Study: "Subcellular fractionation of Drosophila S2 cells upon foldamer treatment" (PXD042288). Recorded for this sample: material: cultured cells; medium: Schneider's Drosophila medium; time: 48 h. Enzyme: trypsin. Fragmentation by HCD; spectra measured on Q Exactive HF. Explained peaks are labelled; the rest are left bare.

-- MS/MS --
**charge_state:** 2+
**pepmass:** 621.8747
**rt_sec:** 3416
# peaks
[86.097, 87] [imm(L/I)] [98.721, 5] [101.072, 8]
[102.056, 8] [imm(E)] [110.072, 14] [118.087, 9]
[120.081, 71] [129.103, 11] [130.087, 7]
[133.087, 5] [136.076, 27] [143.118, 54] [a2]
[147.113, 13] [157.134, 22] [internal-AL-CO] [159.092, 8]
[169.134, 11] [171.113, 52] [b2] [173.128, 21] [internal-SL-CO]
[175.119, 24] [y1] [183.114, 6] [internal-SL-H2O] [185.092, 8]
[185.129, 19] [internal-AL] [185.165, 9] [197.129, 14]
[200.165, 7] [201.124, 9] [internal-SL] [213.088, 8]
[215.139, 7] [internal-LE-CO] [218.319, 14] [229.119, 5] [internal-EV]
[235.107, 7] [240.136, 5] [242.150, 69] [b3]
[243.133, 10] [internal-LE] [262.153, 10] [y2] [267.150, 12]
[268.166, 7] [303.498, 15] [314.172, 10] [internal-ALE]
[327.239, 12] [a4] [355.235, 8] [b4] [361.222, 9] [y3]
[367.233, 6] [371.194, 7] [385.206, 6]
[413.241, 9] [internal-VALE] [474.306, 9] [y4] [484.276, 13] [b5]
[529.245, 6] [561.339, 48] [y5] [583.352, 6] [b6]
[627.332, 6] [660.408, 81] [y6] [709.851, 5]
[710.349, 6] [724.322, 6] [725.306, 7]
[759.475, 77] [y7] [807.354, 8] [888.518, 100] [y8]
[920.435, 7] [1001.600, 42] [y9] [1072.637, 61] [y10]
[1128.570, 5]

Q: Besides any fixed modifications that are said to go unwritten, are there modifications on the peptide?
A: No, nothing to report.

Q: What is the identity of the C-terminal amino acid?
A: That is arginine (R).

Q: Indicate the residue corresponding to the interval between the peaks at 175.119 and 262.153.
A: For a gap of 87.034, the match is serine (S), with residue mass 87.032.

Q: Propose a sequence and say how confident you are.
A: AVALEVVSLVSR (99%)